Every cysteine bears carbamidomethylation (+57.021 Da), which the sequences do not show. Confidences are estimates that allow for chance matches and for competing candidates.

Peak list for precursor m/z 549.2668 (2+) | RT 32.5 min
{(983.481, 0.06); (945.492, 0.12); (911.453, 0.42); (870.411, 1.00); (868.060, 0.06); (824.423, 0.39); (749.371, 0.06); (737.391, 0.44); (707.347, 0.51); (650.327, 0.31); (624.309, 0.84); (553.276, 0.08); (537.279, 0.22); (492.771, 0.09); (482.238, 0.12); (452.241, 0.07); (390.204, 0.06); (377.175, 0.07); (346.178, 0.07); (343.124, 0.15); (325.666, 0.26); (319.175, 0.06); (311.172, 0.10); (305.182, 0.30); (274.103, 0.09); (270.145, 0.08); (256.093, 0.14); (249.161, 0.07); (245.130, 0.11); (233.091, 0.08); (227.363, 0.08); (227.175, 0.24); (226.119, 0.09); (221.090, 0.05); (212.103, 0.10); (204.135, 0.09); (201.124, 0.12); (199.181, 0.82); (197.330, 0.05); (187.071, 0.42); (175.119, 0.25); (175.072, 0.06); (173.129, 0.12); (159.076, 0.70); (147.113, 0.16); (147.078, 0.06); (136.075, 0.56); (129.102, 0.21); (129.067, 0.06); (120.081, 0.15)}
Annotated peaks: [(120.081, "immonium F"), (159.076, "a2"), (175.119, "y1"), (187.071, "b2"), (256.093, "b3-H2O"), (274.103, "b3"), (343.124, "b4-H2O"), (390.204, "y3"), (537.279, "y4"), (624.309, "y5"), (737.391, "y6"), (824.423, "y7"), (911.453, "y8")]
Likeliest peptide: DASSLSFNTR, probability 99%
Monoisotopic mass: 1096.5149 Da | Precursor mass error: +3.8 ppm | Backbone bonds with an ion: 7 of 9 | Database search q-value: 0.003 | Species: Homo sapiens

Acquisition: The sample is from Homo sapiens. The sample: strain: ARPE-19; material: late endosomes; genotype: wild type. Proteolytic enzyme: trypsin. The measurements were made on Q Exactive HF.